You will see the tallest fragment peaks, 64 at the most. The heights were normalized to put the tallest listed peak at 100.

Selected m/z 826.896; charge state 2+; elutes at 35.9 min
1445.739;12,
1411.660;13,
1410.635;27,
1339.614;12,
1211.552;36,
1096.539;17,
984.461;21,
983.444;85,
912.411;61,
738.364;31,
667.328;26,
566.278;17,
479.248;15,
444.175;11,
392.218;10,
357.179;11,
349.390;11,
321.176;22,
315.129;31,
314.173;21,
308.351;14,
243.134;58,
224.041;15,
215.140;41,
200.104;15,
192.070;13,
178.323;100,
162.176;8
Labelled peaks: 321.18 y3 +SSK | 392.22 y4 +A | 479.25 y5 +S | 566.28 y6 +S | 667.33 y7 +T | 738.36 y8 +A | 912.41 y9 +C[+71.0371] | 983.44 y10 +A | 1096.54 y11 +L | 1211.55 y12 +D | 1339.61 y13 +Q | 1410.64 y14 +A | 243.13 b2 +LE | 314.17 b3 +A | 215.14 a2 | 200.10 int. AQ | 315.13 int. AQD | 357.18 int. QDL | 444.18 int. EAQD
Top hit: LEAQDLAC[+71.0371]ATSSASSK (prob. 99%)
PTMs: propionamide on C8
Formula: C66H113N19O28S
Calculated monoisotopic mass: 1651.7723 Da
Intensity explained: 73%
Bonds covered: 12 of 15
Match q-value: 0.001
Neutral mass: 1651.777 Da
Termini: one end was not made by the enzyme

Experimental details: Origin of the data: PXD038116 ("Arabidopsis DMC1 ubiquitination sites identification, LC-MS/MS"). The study asks how the meiotic recombinase DMC1 of Arabidopsis is ubiquitinated and degraded. Recombinant DMC1 expressed in and purified from E. coli was ubiquitinated in vitro and analysed by LC-MS/MS to map ubiquitinated lysines. For digestion, trypsin was used. Mass spectrometer used: Orbitrap Fusion Lumos.